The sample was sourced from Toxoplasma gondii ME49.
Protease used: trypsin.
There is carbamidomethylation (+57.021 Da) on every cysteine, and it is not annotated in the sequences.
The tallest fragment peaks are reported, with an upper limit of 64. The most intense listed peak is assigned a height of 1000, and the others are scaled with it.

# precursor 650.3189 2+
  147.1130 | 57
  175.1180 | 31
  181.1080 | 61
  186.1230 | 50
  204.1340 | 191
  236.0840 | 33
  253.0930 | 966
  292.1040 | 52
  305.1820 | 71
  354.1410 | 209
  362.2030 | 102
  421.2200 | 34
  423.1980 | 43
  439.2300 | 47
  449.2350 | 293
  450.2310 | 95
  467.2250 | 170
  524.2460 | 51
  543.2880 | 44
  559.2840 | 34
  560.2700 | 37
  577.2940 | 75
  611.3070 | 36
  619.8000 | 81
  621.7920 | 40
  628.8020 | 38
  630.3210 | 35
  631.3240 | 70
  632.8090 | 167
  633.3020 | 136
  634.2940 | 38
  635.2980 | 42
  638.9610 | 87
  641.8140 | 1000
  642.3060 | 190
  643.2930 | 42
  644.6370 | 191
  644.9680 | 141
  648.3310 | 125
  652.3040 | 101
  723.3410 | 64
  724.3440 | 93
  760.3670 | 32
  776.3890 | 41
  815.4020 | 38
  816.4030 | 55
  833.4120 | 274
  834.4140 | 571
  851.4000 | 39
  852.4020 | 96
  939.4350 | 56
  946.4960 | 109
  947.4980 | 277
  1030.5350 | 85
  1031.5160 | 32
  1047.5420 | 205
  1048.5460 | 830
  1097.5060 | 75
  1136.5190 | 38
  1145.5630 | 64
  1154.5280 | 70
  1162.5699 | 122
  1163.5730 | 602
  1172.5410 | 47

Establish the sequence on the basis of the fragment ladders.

The 2+ precursor ion, m/z 650.3189, has neutral mass 1298.623 Da.

In the y series, reading runs from the C-terminus and begins at water plus a proton (19.018):
y1 147.1130: +128.0952 = K
y2 204.1340: +57.0210 = G
y3 305.1820: +101.0480 = T
y4 362.2030: +57.0210 = G
y5 449.2350: +87.0320 = S
y6 577.2940: +128.0590 = Q
y7 648.3310: +71.0370 = A
y8 776.3890: +128.0580 = Q
y9 833.4120: +57.0230 = G
y10 946.4960: +113.0840 = L/I
y11 1047.5420: +101.0460 = T
y12 1162.5699: +115.0279 = D
Step from the final y ion to the whole peptide (MH+): 137.06 = H

The b ladder begins at 1.007 (a proton) and is read from the N-terminus:
b2 253.0930: +252.0857 = a gap (could be D + H, in either order)
b3 354.1410: +101.0480 = T
b4 467.2250: +113.0840 = L/I
b5 524.2460: +57.0210 = G
b6 652.3040: +128.0580 = Q
b7 723.3410: +71.0370 = A
b8 851.4000: +128.0590 = Q

The peptide HDTIGQAQSGTGK is the match, with a theoretical mass of 1298.621 Da. These steps cannot tell L from I.

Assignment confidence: 0.99
Identified fragments:
| m/z | ion |
|---|---|
| 147.1130 | y1 |
| 186.1230 | y2-H2O |
| 204.1340 | y2 |
| 253.0930 | b2 |
| 305.1820 | y3 |
| 354.1410 | b3 |
| 362.2030 | y4 |
| 439.2300 | a4 |
| 449.2350 | y5 |
| 467.2250 | b4 |
| 524.2460 | b5 |
| 559.2840 | y6-H2O |
| 560.2700 | y6-NH3 |
| 577.2940 | y6 |
| 630.3210 | y7-H2O |
| 634.2940 | b6-H2O |
| 648.3310 | y7 |
| 652.3040 | b6 |
| 723.3410 | b7 |
| 776.3890 | y8 |
| 815.4020 | y9-H2O |
| 833.4120 | y9 |
| 851.4000 | b8 |
| 946.4960 | y10 |
| 1047.5420 | y11 |
| 1162.5699 | y12 |